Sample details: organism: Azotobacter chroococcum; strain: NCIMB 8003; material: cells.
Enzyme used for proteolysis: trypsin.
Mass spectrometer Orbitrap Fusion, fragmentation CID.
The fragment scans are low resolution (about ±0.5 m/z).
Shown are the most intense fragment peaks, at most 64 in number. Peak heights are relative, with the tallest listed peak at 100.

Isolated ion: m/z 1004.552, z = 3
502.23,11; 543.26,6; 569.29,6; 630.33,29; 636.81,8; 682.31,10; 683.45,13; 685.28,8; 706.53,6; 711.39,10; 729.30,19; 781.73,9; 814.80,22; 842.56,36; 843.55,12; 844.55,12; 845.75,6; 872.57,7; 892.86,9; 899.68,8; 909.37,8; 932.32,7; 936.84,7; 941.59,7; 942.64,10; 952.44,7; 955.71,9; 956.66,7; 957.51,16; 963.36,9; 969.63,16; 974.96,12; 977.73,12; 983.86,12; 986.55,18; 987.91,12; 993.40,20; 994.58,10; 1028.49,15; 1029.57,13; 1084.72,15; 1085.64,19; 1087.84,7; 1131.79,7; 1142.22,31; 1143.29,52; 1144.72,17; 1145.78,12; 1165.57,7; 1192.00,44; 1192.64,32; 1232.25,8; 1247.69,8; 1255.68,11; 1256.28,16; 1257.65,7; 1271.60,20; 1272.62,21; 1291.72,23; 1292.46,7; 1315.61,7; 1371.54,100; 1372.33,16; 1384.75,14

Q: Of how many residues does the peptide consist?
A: Its length is 28 residues.

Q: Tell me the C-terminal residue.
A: Arginine, symbol R.

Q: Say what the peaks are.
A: 842.56 y7; 957.51 y8 +D; 1028.49 y9 +A; 1271.60 y11 +KD; 1384.75 y12 +L; 899.68 y16++; 1084.72 y20++; 1255.68 y23++ +KVD; 502.23 b5; 844.55 b8 +KVD; 1315.61 b13; 1085.64 b21++; 630.33 y5 or b6; 711.39 b7-H2O or y6-H2O; 729.30 y6 or b7; 1142.22 y21++ or b22++; 1192.00 y22++ or b23++; 843.55 y7 isotope

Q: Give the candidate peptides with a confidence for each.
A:
1) TSELAKVDGDVVTLQALKDADLVNQNVR (99%)

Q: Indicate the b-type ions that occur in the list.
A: b5, b8, b13 and b21.